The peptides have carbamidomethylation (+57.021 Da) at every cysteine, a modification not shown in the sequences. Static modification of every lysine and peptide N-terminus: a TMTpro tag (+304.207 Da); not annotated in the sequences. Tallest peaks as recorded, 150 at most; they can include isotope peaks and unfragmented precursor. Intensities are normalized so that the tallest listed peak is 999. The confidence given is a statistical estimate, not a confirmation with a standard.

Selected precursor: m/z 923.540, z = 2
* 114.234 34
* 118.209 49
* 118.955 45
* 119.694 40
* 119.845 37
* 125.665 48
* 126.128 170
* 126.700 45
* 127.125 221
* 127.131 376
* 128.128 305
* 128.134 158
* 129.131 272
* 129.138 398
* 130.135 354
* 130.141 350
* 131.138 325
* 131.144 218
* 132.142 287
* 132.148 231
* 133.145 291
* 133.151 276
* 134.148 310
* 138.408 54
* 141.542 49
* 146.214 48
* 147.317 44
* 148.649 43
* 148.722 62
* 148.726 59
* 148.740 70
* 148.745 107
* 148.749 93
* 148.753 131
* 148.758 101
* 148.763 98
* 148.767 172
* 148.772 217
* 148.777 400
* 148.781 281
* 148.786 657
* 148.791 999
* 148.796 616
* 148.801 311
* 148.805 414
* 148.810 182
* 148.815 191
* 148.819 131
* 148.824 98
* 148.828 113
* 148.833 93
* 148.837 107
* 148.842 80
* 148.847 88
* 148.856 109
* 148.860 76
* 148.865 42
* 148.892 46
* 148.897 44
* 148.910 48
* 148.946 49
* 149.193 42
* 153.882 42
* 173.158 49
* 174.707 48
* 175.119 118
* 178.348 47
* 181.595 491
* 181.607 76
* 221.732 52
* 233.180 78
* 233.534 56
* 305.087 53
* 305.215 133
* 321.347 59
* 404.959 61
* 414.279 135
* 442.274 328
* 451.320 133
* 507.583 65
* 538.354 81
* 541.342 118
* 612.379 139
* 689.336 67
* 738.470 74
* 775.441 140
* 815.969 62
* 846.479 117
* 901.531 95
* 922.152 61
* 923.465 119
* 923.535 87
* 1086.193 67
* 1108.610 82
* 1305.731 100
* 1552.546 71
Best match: HVAYAVYSLSK [99%]
Chemical formula: C74[13C]14H138N16[15N]4O22
Theoretical neutral mass: 1845.0646 Da
Explained intensity: 42%
Cleavages seen: 9 of 10
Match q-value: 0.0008
Residues the ladder does not order: S8-L9
Annotation: y1+ at 451.32 | y2+ at 538.35 | y4+ at 738.47 | y5+ at 901.53 | y9+ at 1305.73 | b1+ at 442.27 | b2+ at 541.34 | b3+ at 612.38 | b4+ at 775.44 | b5+ at 846.48 | b7+ at 1108.61 | a1+ at 414.28 | parent++ at 923.54 | intact tag at 305.22 | reporter at 126.13 | reporter at 127.13 | reporter at 127.13 | reporter at 128.13 | reporter at 128.13 | reporter at 129.13 | reporter at 129.14 | reporter at 130.14 | reporter at 130.14 | reporter at 131.14 | reporter at 131.14 | reporter at 132.14 | reporter at 132.15 | reporter at 133.15 | reporter at 133.15 | reporter at 134.15

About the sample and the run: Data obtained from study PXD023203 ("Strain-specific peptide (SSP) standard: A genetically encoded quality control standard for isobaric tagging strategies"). The biological source of the sample is Mus musculus. Conditions of this sample: material: liver; mixed channels: liver from 8 mouse strains (129S1/SvImJ, A/J, C57BL/6J, CAST/EiJ, NOD/ShiLtJ, NZO/HlLtJ, PWK/PhJ, WSB/EiJ). Cleavage enzyme: trypsin. Acquisition: HCD on Orbitrap Eclipse.